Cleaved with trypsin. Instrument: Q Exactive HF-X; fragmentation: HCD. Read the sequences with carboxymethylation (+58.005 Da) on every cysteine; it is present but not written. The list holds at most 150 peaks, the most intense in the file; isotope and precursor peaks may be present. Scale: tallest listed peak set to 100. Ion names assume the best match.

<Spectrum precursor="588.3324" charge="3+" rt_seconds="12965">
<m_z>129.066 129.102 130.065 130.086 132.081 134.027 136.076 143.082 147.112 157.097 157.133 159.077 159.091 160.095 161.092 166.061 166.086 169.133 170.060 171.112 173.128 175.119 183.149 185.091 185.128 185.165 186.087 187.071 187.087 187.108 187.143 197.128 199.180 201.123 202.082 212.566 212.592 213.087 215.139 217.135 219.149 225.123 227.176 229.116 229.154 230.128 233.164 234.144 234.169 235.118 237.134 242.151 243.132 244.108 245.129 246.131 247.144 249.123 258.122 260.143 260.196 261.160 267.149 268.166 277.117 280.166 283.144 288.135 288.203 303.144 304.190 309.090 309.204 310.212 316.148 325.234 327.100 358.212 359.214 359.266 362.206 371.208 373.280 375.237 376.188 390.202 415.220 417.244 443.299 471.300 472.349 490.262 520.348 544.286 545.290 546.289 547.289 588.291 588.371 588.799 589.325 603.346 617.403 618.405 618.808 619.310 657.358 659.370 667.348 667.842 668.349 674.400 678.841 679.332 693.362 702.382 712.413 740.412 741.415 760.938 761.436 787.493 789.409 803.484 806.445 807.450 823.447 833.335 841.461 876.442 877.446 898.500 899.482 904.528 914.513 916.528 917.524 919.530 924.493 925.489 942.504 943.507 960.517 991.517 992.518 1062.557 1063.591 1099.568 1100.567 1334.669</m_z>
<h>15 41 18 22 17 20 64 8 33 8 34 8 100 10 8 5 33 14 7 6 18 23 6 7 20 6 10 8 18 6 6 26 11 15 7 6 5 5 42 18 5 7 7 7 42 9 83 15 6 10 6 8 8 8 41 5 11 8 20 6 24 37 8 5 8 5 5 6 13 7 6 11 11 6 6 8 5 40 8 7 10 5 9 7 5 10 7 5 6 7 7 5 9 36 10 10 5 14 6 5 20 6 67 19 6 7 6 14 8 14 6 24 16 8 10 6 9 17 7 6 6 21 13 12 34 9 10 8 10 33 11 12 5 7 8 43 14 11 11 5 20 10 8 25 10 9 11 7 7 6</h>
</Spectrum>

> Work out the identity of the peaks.
y1 +K 147.112
y2 +I 260.196
y3 +I 373.280
y3++ 187.143
y4 +F 520.348
y5 +P 617.403
y5++ 309.204
y6 +W 803.484
y7 +T 904.528
y12++ 760.938
b2 +EI 243.132
b8 960.517
y1-H2O 129.102
y1-NH3 130.086
b2-H2O 225.123
b4-H2O 544.286
b6-H2O 740.412
b7-H2O 841.461
b8-H2O 942.504
a2 215.139
internal-PFI 358.212
internal-PFII 471.300
imm(Y) 136.076
imm(W) 159.091
imm(W) iso1 160.095
internal-PFI iso1 359.214
b4-H2O iso1 545.290
y5 iso1 618.405
b6-H2O iso1 741.415
y12++ iso1 761.436
b8-H2O iso1 943.507

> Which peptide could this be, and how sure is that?
EIYRPVTTWPFIIK - 99%
Further peaks fit a co-eluting peptide: LFEISDIVIK (2+, m/z 588.85): b2 261.160, y3 359.266, b3 390.202, y4 472.349, y7 787.493, y8 916.528